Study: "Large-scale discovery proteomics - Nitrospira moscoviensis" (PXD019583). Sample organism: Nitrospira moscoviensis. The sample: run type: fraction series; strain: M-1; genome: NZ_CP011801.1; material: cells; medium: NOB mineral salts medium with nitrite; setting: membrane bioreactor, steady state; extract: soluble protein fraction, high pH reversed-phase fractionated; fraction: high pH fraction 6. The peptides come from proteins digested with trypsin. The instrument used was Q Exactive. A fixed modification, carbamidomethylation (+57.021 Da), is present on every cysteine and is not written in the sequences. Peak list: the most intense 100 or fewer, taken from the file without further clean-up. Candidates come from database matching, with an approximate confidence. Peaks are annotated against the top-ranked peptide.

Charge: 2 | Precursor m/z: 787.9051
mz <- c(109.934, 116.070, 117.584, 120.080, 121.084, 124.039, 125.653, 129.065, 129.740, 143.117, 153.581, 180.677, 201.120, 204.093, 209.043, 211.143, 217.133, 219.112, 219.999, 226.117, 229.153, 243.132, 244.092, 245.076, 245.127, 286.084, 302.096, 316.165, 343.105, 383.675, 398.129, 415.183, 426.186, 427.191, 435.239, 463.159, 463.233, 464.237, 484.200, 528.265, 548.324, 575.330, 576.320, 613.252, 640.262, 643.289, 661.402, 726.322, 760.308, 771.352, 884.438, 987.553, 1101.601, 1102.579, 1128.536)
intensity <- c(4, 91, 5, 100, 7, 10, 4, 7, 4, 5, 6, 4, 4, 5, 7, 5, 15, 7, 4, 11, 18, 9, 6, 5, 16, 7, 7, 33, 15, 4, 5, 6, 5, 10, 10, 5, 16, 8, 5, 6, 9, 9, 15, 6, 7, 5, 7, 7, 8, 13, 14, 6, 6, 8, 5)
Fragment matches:
  116.070 y1
  229.153 y2
  129.065 b2
  244.092 b3
  771.352 b8
  884.438 b9
  1128.536 b11
  211.143 y2-18
  398.129 b5-18
  640.262 b7-18
  217.133 int(PF-28)
  219.112 int(FA)
  243.132 int(EL)
  245.076 int(DE)
  245.127 int(PF)
  302.096 int(GDE)
  316.165 int(PFA)
  415.183 int(GDEL)
  463.233 int(PFAF)
  576.320 int(PFAFL)
  120.080 immonium F
  121.084 immonium F iso1
  464.237 int(PFAF) iso1
Proposed peptides:
  GADGDELLLPFAFLP: 99%
Calculated mass: 1573.8028 Da; Intensity explained: 66%; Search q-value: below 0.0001; Protein match: YkgJ family cysteine cluster protein (NITMOv2_4348, A0A0K2GIM8); Species: Nitrospira moscoviensis; Precursor neutral mass: 1573.796 Da